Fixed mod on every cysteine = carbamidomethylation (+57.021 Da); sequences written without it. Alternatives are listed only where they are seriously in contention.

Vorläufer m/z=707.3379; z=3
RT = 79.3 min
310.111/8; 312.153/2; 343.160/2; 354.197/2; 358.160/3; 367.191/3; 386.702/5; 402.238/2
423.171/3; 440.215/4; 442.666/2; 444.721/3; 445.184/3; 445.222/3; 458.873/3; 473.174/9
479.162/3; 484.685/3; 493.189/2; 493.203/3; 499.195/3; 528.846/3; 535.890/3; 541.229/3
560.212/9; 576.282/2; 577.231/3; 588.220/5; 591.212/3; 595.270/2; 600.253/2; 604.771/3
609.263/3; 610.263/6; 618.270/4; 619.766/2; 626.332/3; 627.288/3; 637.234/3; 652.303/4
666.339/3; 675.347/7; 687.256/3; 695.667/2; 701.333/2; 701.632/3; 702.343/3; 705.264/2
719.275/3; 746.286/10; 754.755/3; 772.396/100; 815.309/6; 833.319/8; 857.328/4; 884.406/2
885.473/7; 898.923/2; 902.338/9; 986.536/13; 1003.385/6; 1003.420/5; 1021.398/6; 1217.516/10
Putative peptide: DGHYSWSSTLTLPVDQWK (confident)
Modifications: none
Theoretical neutral mass: 2119.0011 Da
Precursor mass error: -4.3 ppm
Share of listed intensity explained: 67%
Cleavages seen: 11 of 17
Stretches of unproven order: D1-H3, S8-T9, D15-K18
Ions assigned: 576.282 = y4; 675.347 = y5; 772.396 = y6; 386.702 = y6++; 885.473 = y7; 986.536 = y8; 310.111 = b3; 473.174 = b4; 560.212 = b5; 746.286 = b6; 833.319 = b7; 1021.398 = b9; 618.270 = b11++; 815.309 = b7-H2O; 902.338 = b8-H2O; 1003.385 = b9-H2O; 1217.516 = b11-H2O; 609.263 = b11-H2O++; 445.184 = a4; 701.333 = precursor-H2O+++; 312.153 = internal-PVD; 343.160 = internal-VDQ; 440.215 = internal-PVDQ

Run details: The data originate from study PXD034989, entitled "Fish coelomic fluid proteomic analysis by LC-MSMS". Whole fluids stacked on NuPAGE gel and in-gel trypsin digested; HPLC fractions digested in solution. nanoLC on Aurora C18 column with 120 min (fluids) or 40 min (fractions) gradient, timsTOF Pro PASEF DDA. Enzyme: trypsin. Note that the instrument was timsTOF Pro.